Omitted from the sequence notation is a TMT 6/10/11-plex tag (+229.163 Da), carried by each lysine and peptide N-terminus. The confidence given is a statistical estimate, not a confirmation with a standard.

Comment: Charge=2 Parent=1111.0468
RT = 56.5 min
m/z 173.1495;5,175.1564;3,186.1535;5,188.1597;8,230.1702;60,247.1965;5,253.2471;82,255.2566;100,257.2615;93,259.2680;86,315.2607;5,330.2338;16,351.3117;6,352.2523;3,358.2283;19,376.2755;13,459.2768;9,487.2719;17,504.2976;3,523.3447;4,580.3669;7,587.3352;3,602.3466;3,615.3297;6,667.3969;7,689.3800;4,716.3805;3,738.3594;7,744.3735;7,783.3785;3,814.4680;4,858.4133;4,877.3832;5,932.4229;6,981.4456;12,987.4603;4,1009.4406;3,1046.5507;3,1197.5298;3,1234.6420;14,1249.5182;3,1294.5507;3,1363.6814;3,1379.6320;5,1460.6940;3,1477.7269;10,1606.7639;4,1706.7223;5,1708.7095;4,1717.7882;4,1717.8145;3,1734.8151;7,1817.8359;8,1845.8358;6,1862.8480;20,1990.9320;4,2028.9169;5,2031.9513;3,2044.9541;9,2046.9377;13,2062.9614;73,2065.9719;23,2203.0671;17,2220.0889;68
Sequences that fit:
  QEQENEGNNIFSGFK, carrying a sodium ion in place of a proton (+21.982 Da) at an undetermined site: probable, 90%
Precursor neutral mass: 2220.079 Da
Peak annotations: y1 376.2755; y2 523.3447; y3 580.3669; y4 667.3969; y5 814.4680; y10 1363.6814; y11 1477.7269; y12 1606.7639; y13 1734.8151; b1 358.2283; b2 487.2719; b3 615.3297; b4 744.3735; b5 858.4133; b6 1009.4406; b9 1294.5507; b14 1845.8358; y11-NH3 1460.6940; y13-NH3 1717.7882; a1 330.2338; a2 459.2768; a3 587.3352; a4 716.3805; a6 981.4456; a14 1817.8359; cleaved tag 230.1702

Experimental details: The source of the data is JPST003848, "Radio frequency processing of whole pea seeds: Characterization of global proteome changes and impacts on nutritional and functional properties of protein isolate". Sample: Lathyrus oleraceus subsp. oleraceus. The protease here was trypsin. Instrument = Q Exactive.